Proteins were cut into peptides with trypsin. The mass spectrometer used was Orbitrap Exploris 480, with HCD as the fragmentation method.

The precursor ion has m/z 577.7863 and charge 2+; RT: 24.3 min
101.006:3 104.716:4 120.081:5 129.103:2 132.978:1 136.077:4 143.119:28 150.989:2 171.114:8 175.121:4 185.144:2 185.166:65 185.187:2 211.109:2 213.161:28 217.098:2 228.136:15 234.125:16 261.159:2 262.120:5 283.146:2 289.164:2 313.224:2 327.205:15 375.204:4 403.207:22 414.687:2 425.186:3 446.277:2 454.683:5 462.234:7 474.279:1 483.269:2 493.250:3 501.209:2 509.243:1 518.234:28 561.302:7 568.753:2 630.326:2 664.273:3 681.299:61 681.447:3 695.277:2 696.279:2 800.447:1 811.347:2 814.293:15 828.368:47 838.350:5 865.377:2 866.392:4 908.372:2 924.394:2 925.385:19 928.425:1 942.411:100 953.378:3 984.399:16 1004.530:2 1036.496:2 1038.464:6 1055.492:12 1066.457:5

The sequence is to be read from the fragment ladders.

The precursor has m/z 577.7863 and charge 2+, which gives a neutral mass of 1153.558 Da.

y ladder from the C-terminus, baseline water + proton = 19.018:
y1 175.121: +156.103 = R
y2 289.164: +114.043 = N
y3 403.207: +114.043 = N
y4 518.234: +115.027 = D
y5 681.299: +163.065 = Y
y6 828.368: +147.069 = F
y7 942.411: +114.043 = N
y8 1055.492: +113.081 = L/I
Between the last y ion and the whole peptide (MH+): 99.07 = V

b ladder from the N-terminus, baseline proton = 1.007:
b2 213.161: +212.154 = maybe L/I + V; order not shown
b3 327.205: +114.044 = N

The matched peptide reads VLNFYDNNR and has a calculated mass of 1153.552 Da. The masses do not tell L from I, so that choice is not read from the ladders.

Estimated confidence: almost certain
Interpreted peaks: 120.081 (imm F) | 136.077 (imm Y) | 175.121 (y1+) | 185.166 (a2+) | 213.161 (b2+) | 228.136 (int. LN) | 234.125 (int. NF-CO) | 262.120 (int. NF) | 289.164 (y2+) | 327.205 (b3+) | 375.204 (int. LNF) | 403.207 (y3+) | 414.687 (y6++) | 425.186 (int. NFY) | 501.209 (y4-NH3+) | 518.234 (y4+) | 664.273 (y5-NH3+) | 681.299 (y5+) | 811.347 (y6-NH3+) | 828.368 (y6+) | 924.394 (y7-H2O+) | 925.385 (y7-NH3+) | 942.411 (y7+) | 1038.464 (y8-NH3+) | 1055.492 (y8+)